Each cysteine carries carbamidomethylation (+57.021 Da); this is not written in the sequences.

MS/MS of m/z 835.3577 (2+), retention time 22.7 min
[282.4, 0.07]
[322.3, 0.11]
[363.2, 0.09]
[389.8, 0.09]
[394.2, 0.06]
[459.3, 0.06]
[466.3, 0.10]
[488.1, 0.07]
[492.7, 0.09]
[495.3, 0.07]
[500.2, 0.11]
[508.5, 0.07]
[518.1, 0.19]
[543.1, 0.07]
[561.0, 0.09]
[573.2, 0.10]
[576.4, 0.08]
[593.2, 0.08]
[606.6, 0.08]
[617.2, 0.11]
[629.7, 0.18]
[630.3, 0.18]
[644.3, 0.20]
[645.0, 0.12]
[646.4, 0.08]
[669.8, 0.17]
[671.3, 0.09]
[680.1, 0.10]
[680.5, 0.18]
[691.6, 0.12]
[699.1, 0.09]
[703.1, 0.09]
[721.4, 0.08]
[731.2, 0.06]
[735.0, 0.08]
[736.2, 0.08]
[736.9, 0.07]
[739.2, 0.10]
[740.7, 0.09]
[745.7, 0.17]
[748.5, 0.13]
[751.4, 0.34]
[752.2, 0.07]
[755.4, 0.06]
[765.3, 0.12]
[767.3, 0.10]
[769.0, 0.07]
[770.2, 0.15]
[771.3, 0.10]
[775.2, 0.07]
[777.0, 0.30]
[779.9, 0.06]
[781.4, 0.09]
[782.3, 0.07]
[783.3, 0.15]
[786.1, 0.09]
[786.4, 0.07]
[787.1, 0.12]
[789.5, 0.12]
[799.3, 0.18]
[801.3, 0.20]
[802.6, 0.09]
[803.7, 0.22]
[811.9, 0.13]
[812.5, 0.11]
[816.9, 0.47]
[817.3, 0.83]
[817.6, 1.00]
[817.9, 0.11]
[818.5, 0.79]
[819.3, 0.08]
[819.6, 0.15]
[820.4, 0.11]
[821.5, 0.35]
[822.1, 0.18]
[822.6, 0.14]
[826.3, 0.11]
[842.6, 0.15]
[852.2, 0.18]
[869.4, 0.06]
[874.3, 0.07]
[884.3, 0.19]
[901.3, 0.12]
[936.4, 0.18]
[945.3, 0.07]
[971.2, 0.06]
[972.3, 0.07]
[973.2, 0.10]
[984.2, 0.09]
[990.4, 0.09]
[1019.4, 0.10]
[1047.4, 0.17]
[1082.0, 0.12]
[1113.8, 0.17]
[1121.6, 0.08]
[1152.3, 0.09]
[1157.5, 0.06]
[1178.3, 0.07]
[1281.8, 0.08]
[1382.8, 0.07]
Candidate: ASETESENAASTETSR
Est. probability: 90%
PTMs: none
Mass error: -4.0 ppm
Bonds covered: 7 of 15
Precursor neutral mass: 1668.701 Da
Residues the ladder does not order: A1-E5, S6-E7, N8-A9, T14-R16
Fragment assignments:
* 363.2 = y3
* 593.2 = y5
* 680.5 = y6
* 751.4 = y7
* 936.4 = y9
* 1152.3 = y11
* 518.1 = b5
* 990.4 = b10
* 1178.3 = b12
* 1047.4 = y10-H2O
* 500.2 = b5-H2O
* 901.3 = b9-H2O
* 972.3 = b10-H2O
* 826.3 = p-H2O(2+)

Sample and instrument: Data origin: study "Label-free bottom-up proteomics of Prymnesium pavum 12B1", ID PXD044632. Sample species: Prymnesium parvum. Sample conditions: strain: 12B1; material: lyophilized cell pellet; extract: tryptic peptides (urea/SDS lysate). The enzyme used for digestion was trypsin. Data were collected with CID fragmentation on Orbitrap Fusion. Expect fragment mass errors of up to 0.5 m/z.